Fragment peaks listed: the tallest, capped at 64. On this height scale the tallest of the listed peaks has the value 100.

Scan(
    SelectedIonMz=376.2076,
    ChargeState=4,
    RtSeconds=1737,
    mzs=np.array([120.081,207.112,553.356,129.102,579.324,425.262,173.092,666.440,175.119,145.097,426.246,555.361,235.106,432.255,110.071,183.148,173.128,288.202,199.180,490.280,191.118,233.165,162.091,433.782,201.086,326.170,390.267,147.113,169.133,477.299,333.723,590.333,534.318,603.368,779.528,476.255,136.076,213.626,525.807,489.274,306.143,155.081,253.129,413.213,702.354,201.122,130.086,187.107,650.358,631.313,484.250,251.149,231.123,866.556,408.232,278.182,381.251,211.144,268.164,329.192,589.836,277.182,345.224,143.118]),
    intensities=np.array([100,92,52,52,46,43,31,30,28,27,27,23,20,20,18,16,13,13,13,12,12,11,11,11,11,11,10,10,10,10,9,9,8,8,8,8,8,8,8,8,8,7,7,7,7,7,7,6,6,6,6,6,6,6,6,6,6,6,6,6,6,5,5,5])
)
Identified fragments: 175.119 y1 +R, 288.202 y2 +L, 425.262 y3 +H, 553.356 y4 +K, 277.182 y4^2, 666.440 y5 +I, 333.723 y5^2, 779.528 y6 +L, 390.267 y6^2, 866.556 y7 +S, 433.782 y7^2, 477.299 y8^2 +S, 534.318 y9^2 +N, 235.106 b2 +SF, 306.143 b3 +A, 408.232 y3-NH3, 525.807 y9-NH3^2, 589.836 y10-H2O^2, 207.112 a2, 173.092 internal-AE-CO, 173.128 internal-SL-CO, 201.086 internal-AE, 201.122 internal-SL, 251.149 internal-HL, 110.071 immonium H, 120.081 immonium F
ID: SFAENSSLIKHLR
ID confidence: confident, 99%
Modifications: none | Monoisotopic mass: 1500.8049 Da | Precursor mass error: -2.4 ppm | Intensity explained: 55% | Observed mass: 1500.801 Da | Order taken from the database: S1-F2

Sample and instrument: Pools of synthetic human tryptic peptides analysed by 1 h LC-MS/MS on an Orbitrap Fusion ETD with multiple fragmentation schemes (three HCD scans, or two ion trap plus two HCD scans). Sample conditions: run type: standard. Fragmentation was carried out by HCD. The sample consists of synthetic peptides.